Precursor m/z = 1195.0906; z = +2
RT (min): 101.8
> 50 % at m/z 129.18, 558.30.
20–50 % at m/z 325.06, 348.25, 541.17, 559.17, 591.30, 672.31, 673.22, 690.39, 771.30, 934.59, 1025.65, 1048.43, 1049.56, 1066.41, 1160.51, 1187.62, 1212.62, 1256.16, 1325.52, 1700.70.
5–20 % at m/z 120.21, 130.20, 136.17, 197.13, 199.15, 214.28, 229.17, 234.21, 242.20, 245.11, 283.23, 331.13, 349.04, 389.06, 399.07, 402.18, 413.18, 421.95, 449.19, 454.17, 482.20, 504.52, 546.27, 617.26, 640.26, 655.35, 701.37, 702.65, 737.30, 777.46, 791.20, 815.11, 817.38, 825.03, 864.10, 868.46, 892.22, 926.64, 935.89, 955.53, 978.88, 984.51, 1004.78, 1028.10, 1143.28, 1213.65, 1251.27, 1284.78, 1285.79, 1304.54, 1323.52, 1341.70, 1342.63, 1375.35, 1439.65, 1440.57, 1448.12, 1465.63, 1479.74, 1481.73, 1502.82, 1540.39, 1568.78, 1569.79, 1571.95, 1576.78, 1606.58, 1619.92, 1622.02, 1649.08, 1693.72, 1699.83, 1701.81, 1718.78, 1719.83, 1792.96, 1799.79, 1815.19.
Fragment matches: [(120.21, "imm. F"), (129.18, "y1-H2O"), (136.17, "imm. Y"), (214.28, "a2"), (234.21, "y2"), (242.20, "b2"), (331.13, "y3-NH3"), (348.25, "y3"), (389.06, "b3"), (558.30, "y5"), (559.17, "y5 M+1"), (591.30, "b5"), (655.35, "y6-NH3"), (672.31, "y6"), (690.39, "b6"), (771.30, "y7"), (934.59, "y8"), (1048.43, "y9 or b9-NH3"), (1160.51, "b10-H2O"), (1323.52, "b11-H2O"), (1341.70, "b11"), (1439.65, "y12"), (1568.78, "y13"), (1569.79, "y13 M+1"), (1699.83, "y14 or b14-H2O"), (1700.70, "b14-NH3"), (1701.81, "b14-NH3 M+1")]
Candidate: KIFSDVMEDLYNYVNPLNSK - 0.99
PTMs: none
Formula: C108H165N25O34S
Monoisotopic mass: 2388.1671 Da
Backbone bonds with an ion: 13 of 19
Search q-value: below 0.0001
Protein: Ribonucleoside-diphosphate reductase (rrm1.L, Q6GM88)
Location: 92-111
Species: Xenopus laevis
Order not fixed by the main ion series: K1-I2, S4-D5, D9-Y11, P16-L17, S19-K20

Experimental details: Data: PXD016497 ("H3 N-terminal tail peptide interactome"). Species: Xenopus laevis. Recorded for this sample: material: egg extract; extract: biotinylated H3.3 N-terminal tail peptide pull-down, streptavidin beads. Proteins were subjected to digestion with trypsin. The instrument in this experiment was Orbitrap Fusion; ions were fragmented by HCD. Fragments were measured at unit resolution, so match them within 0.5 m/z.